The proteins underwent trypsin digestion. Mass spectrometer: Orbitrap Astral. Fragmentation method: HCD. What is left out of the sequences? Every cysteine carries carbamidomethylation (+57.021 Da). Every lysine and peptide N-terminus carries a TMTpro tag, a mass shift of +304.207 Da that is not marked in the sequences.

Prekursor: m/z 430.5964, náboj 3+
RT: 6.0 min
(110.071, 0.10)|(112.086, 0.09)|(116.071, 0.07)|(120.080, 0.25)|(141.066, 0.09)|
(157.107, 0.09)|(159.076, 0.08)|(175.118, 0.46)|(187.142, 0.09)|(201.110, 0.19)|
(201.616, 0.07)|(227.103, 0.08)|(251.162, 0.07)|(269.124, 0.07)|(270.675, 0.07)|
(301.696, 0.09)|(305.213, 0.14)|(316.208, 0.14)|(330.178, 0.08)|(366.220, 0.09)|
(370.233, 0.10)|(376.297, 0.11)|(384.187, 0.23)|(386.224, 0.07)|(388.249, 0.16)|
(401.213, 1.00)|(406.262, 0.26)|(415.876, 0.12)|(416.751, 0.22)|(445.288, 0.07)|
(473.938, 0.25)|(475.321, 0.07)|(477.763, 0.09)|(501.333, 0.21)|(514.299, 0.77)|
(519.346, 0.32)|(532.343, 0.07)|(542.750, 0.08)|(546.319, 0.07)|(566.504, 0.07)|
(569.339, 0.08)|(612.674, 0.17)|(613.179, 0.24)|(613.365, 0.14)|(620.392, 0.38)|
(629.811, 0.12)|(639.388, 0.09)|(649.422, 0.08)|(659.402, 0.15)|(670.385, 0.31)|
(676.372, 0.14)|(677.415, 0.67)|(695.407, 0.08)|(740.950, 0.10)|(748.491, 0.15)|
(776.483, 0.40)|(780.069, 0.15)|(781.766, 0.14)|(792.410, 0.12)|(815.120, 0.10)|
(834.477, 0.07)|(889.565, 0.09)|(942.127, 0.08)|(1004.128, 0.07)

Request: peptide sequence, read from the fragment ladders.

Precursor m/z 430.5964 at 3+ works out to 1288.767 Da neutral mass.

y ladder from the C-terminus, baseline water + proton = 19.018:
y1 175.118: +156.100 = R
y3 401.213: +226.095 = a gap (could be E + P, in either order)
y4 514.299: +113.086 = L/I
y5 613.365: +99.066 = V
y6 670.385: +57.020 = G
MH+ minus the last y ion: 619.39 = an unresolved gap

b ladder from the N-terminus, baseline proton = 1.007:
b1 406.262: +405.255 = T with the terminal +304.21
b2 519.346: +113.084 = L/I
b3 620.392: +101.046 = T
b4 677.415: +57.023 = G
b5 776.483: +99.068 = V
b6 889.565: +113.082 = L/I
Mass difference, last b ion to MH+ minus H2O: 382.20 = an unresolved gap

Partial sequence: TLTGVL[226.095]R. Each L may be isoleucine.

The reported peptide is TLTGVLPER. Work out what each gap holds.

Gap 226.095 -> PE (226.095)
Calculated mass 1288.768 Da; observed 1288.767 Da.

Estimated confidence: 0.99
Matched peaks: 401.21 -> y3, 514.30 -> y4, 677.42 -> b4, 175.12 -> y1, 776.48 -> b5, 620.39 -> b3, 519.35 -> b2, 670.39 -> y6, 406.26 -> b1, 384.19 -> y3-NH3, 501.33 -> b2-H2O, 201.11 -> y3^2+, 748.49 -> a5, 659.40 -> b4-H2O, 613.37 -> y5, 305.21 -> intact tag, 889.57 -> b6, 157.11 -> y1-H2O, 141.07 -> int. TG-H2O, 112.09 -> immonium R-NH3, 159.08 -> int. TG, 227.10 -> int. PE, 649.42 -> a4, 386.22 -> y7^2+